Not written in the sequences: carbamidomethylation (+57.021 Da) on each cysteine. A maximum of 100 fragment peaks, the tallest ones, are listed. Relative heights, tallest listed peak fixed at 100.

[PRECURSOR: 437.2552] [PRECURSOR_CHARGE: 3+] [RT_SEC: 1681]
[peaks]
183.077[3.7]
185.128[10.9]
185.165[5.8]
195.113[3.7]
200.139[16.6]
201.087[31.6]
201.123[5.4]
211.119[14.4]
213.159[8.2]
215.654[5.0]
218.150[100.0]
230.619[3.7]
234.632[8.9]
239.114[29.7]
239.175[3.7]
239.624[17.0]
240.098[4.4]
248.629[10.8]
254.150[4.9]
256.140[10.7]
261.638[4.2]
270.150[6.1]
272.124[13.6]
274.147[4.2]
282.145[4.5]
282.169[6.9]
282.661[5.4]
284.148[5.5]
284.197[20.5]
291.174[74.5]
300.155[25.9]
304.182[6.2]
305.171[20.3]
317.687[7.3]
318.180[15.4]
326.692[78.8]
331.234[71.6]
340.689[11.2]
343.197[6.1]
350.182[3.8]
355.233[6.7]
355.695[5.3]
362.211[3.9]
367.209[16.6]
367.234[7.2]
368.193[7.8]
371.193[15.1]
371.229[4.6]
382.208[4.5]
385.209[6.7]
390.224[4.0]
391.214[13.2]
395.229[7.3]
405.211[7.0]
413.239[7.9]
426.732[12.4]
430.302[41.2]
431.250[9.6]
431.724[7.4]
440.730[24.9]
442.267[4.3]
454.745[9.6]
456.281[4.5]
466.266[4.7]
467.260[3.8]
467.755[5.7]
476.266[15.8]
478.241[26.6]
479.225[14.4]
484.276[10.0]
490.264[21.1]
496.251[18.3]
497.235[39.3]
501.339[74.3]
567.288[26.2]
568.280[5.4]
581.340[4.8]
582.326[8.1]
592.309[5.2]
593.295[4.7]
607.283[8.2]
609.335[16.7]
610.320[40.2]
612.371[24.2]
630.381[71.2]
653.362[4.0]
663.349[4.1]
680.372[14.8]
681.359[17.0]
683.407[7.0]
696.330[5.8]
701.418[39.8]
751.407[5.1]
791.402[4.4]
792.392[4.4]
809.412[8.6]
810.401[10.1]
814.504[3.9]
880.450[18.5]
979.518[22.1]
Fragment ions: 218.150 = y2, 331.234 = y3, 430.302 = y4, 215.654 = y4(2+), 501.339 = y5, 630.381 = y6, 701.418 = y7, 814.504 = y8, 496.251 = b4, 248.629 = b4(2+), 609.335 = b5, 305.171 = b5(2+), 680.372 = b6, 340.689 = b6(2+), 809.412 = b7, 405.211 = b7(2+), 880.450 = b8, 440.730 = b8(2+), 979.518 = b9, 490.264 = b9(2+), 582.326 = b11(2+), 200.139 = y2-H2O, 201.123 = y2-NH3, 612.371 = y6-H2O, 683.407 = y7-H2O, 239.114 = b2-H2O, 240.098 = b2-NH3, 367.209 = b3-H2O, 368.193 = b3-NH3, 478.241 = b4-H2O, 479.225 = b4-NH3, 239.624 = b4-H2O(2+), 592.309 = b5-NH3, 663.349 = b6-NH3, 791.402 = b7-H2O, 792.392 = b7-NH3, 431.724 = b8-H2O(2+), 581.340 = a5, 431.250 = parent-H2O(3+), 183.077 = internal-AE-H2O, 185.128 = internal-LA, 185.165 = internal-VI-CO, 201.087 = internal-AE, 213.159 = internal-VI, 272.124 = internal-AEA, 282.145 = internal-EAV-H2O, 284.197 = internal-AVI, 300.155 = internal-EAV, 355.233 = internal-AVIA, 371.193 = internal-AEAV, 385.209 = internal-LAEA, 413.239 = internal-EAVI
Peptide candidates:
1. QQKE(-18.01)LAEAVIAK (confidence 90%)
Formula: C58H100N16O18; Calculated mass: 1308.7402 Da; Mass error: +2.8 ppm; Intensity explained: 64%; Backbone bonds with an ion: 8 of 11; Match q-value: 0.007; Residues whose order the peaks leave open: Q1-E4

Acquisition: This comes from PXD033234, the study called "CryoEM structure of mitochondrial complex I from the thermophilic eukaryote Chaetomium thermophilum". Source species: Thermochaetoides thermophila. The sample: material: purified mitochondrial complex I. Enzyme: trypsin. Recorded with HCD fragmentation (instrument: Orbitrap Fusion Lumos).